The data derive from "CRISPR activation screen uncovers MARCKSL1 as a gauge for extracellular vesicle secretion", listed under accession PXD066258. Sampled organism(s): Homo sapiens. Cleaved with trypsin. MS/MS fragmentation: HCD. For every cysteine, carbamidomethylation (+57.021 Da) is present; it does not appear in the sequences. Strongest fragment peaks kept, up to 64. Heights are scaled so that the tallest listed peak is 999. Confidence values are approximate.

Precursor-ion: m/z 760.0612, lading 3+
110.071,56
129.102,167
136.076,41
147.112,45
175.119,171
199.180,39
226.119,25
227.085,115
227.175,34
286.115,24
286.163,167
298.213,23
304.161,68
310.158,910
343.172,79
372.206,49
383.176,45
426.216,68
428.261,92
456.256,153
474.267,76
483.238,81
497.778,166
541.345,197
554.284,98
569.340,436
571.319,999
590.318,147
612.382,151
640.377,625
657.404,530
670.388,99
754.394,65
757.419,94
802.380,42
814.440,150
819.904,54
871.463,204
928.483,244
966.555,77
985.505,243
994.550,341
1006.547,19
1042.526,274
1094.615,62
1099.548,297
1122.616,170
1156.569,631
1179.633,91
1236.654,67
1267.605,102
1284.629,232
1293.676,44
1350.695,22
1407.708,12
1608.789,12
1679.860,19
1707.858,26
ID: RGEIIAK[Biotin]QGGGGGGGSVPGIER
Assignment confidence: 0.90
Molecular formula: C95H160N32O31S
Monoisotopic mass: 2277.1648 Da
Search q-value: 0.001
Protein: Heterogeneous nuclear ribonucleoprotein M (HNRNPM, P52272)
Species: Homo sapiens
Observed mass: 2277.162 Da
Order not shown by the fragments: R1-E3, G19-I20
Peak labels: y1 = 175.119, y2 = 304.161, y4 = 474.267, y5 = 571.319, y5^2 = 286.163, y6 = 670.388, y7 = 757.419, y8 = 814.440, y9 = 871.463, y10 = 928.483, y11 = 985.505, y12 = 1042.526, y13 = 1099.548, y14 = 1156.569, y15 = 1284.629, y16^2 = 819.904, b3 = 343.172, b4 = 456.256, b5 = 569.340, b6 = 640.377, b7 = 994.550, b7^2 = 497.778, b8 = 1122.616, b9 = 1179.633, b9^2 = 590.318, b10 = 1236.654, b11 = 1293.676, b12 = 1350.695, b13 = 1407.708, b16 = 1608.789, b17 = 1707.858, y15-NH3 = 1267.605, a4 = 428.261, a5 = 541.345, a6 = 612.382, a7 = 966.555, a8 = 1094.615, a17 = 1679.860, internal II-CO = 199.180, internal II = 227.175, internal IIA = 298.213, internal AK[Biotin] = 426.216, internal K[Biotin]Q = 483.238